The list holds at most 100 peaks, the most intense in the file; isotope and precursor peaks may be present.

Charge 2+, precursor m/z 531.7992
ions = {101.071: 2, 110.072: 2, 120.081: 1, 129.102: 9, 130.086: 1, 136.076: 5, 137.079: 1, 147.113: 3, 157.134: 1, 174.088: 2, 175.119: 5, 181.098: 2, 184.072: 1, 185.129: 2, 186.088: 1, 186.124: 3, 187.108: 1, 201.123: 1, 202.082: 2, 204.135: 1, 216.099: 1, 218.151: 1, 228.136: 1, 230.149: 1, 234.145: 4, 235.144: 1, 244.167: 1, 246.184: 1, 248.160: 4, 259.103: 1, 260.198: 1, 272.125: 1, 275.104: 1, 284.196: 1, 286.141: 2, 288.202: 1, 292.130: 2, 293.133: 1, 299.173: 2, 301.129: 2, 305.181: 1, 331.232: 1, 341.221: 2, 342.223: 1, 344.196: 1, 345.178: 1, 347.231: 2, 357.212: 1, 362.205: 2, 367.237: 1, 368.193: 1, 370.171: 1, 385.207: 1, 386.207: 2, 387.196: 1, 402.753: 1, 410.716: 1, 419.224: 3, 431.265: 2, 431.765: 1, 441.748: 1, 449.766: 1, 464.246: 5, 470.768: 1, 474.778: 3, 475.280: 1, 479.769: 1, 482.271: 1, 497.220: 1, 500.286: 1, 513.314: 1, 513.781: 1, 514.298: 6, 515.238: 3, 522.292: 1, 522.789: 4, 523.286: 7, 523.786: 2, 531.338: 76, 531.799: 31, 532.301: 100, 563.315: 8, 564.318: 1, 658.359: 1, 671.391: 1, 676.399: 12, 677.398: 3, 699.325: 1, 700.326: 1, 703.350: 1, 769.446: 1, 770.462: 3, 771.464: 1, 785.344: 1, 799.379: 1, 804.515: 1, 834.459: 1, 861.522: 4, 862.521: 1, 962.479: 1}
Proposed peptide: NSGKLVSTTR
Match probability: 99%
Modified residues: none | Formula: C43H79N15O16 | Theoretical neutral mass: 1061.5829 Da | Precursor mass error: +0.9 ppm | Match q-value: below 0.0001 | Taxon: Cellulophaga lytica
Annotated peaks: 174.088: a(2) | 175.119: y(1) | 184.072: b(2)-H2O | 202.082: b(2) | 259.103: b(3) | 370.171: b(4)-NH3 | 385.207: b(8)-H2O++ | 387.196: b(4) | 402.753: y(7)++ | 431.265: y(8)++ | 431.765: y(8)++ isotope | 464.246: y(4) | 474.778: y(9)++ | 475.280: y(9)++ isotope | 482.271: b(5)-H2O | 500.286: b(5) | 522.789: p-H2O++ | 523.286: p-NH3++ | 523.786: p-NH3++ isotope | 531.799: p++ | 563.315: y(5) | 564.318: y(5) isotope | 676.399: y(6) | 677.398: y(6) isotope | 861.522: y(8) | 862.521: y(8) isotope

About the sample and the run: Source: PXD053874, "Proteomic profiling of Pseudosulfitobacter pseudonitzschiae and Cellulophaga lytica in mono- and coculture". The study's record names Cellulophaga lytica and Pseudosulfitobacter pseudonitzschiae. Conditions of this sample: material: cells from agar colonies; medium: RMAR agar (1.2% agar). Proteins were cut into peptides with trypsin. How were the spectra acquired? On Orbitrap Exploris 480, using HCD.